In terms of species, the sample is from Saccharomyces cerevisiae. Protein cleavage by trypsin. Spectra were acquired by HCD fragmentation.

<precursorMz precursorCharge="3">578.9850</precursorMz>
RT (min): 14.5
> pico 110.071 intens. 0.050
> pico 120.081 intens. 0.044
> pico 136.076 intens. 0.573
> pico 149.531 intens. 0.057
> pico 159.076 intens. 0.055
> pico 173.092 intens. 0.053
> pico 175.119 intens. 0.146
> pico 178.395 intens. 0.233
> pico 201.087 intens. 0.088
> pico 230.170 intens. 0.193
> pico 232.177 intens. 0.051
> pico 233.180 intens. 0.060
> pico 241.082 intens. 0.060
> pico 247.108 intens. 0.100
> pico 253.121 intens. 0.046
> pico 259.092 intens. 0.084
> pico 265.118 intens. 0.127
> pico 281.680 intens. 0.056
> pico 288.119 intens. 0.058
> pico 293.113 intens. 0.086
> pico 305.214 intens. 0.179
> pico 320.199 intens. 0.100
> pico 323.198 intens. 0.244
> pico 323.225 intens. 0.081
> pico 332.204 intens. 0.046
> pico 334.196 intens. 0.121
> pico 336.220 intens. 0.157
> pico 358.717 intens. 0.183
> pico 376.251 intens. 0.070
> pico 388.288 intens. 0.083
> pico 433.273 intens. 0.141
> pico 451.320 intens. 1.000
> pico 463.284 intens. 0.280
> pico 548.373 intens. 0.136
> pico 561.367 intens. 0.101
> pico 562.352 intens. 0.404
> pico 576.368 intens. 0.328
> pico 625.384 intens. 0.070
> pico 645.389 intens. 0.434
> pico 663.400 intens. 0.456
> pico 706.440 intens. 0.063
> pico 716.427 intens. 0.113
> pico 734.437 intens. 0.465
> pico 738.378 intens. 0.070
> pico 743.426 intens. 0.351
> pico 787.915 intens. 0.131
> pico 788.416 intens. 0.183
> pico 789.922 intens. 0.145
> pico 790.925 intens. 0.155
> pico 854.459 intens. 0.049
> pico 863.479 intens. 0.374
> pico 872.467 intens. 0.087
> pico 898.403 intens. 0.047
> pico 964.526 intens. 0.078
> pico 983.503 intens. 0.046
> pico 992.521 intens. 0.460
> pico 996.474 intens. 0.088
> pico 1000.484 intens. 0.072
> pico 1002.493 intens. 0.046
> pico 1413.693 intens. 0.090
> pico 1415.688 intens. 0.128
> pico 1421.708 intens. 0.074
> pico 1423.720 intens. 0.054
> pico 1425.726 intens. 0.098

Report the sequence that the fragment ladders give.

Neutral precursor mass: 1733.933 Da, from m/z 578.9850 at charge 3+.

The y ladder begins at 19.018 (water plus a proton) and is read from the C-terminus:
y1 451.320: +432.302 = K(+304.21)
y3 743.426: +292.106 = a gap consistent with E + Y
y4 872.467: +129.041 = E
The last y ion falls 862.47 short of MH+, which corresponds to a gap, left open

b ladder (N-terminus first), start = proton (1.007):
b2 463.284: +462.277 = a gap consistent with A + S, or G + T, after taking off the terminal +304.21
b3 576.368: +113.084 = L/I
b4 663.400: +87.032 = S
b5 734.437: +71.037 = A
b6 863.479: +129.042 = E
b7 992.521: +129.042 = E
Delta mass, final b ion to full peptide (MH+ minus water): 724.41 = a gap, left open

Reading, N- to C-terminus: <gap 462.277>LSAEE<gap 292.106>K(+304.21) (unresolved stretches are given as masses). I and L are not distinguished.

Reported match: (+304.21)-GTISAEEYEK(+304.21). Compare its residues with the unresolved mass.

462.277: (+304.21)-GT, 462.276 by calculation
292.106: YE, 292.106 by calculation
The whole peptide comes to 1733.933 Da, against 1733.933 measured.

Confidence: 0.99
Marked peaks: 451.320 -> y1, 743.426 -> y3, 872.467 -> y4, 463.284 -> b2, 576.368 -> b3, 663.400 -> b4, 734.437 -> b5, 863.479 -> b6, 992.521 -> b7, 562.352 -> y2-H2O, 281.680 -> y2-H2O²⁺, 854.459 -> y4-H2O, 983.503 -> y5-H2O, 645.389 -> b4-H2O, 716.427 -> b5-H2O, 548.373 -> a3, 706.440 -> a5, 964.526 -> a7, 159.076 -> internal-SA, 173.092 -> internal-AE-CO, 201.087 -> internal-AE, 241.082 -> internal-EE-H2O, 259.092 -> internal-EE, 265.118 -> internal-EY-CO, 288.119 -> internal-SAE, 293.113 -> internal-EY, 136.076 -> imm(Y), 305.214 -> tag ion